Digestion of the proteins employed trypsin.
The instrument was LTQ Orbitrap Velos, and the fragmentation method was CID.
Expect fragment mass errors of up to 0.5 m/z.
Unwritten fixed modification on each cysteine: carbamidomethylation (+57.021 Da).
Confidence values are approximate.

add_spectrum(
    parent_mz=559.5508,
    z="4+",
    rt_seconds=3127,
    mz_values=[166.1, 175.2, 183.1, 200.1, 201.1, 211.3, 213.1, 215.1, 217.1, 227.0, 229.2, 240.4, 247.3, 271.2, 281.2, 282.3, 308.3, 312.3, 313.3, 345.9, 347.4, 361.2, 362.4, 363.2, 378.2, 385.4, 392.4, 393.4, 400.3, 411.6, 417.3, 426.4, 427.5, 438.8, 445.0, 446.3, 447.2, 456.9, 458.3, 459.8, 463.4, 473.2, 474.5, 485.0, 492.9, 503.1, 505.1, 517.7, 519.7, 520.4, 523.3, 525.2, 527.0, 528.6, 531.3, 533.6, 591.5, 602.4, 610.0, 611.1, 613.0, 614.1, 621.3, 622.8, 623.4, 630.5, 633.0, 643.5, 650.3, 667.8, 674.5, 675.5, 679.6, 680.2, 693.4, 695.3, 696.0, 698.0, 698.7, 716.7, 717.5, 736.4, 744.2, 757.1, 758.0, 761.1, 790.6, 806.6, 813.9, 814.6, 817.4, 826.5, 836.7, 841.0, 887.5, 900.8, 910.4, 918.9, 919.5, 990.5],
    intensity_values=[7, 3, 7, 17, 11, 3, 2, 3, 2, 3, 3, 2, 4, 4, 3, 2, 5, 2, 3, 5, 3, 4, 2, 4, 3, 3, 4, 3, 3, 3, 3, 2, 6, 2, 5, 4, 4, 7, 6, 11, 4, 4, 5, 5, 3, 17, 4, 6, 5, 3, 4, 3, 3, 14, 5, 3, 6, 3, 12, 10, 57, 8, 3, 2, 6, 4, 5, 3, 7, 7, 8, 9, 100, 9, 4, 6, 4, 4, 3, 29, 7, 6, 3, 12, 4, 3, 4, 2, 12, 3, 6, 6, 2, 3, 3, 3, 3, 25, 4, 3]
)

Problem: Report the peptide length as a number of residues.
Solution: The peptide is 19 residues long.

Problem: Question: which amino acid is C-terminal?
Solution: R, that is, arginine.

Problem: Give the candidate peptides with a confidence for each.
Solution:
  AQAEPLLYETDKGEVFLRR - near certain, 99%

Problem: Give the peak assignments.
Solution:
mz,ion
175.2,y1
503.1,y8^2
675.5,y11^2
757.1,y12^2
918.9,y15^2
613.0,y15^3
679.6,y17^3
200.1,b2
271.2,b3
400.3,b4
680.2,b12^2

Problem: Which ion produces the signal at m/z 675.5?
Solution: The ion observed at m/z 675.5 is y11^2. It represents the last 11 residues (ETDKGEVFLRR), charge 2+.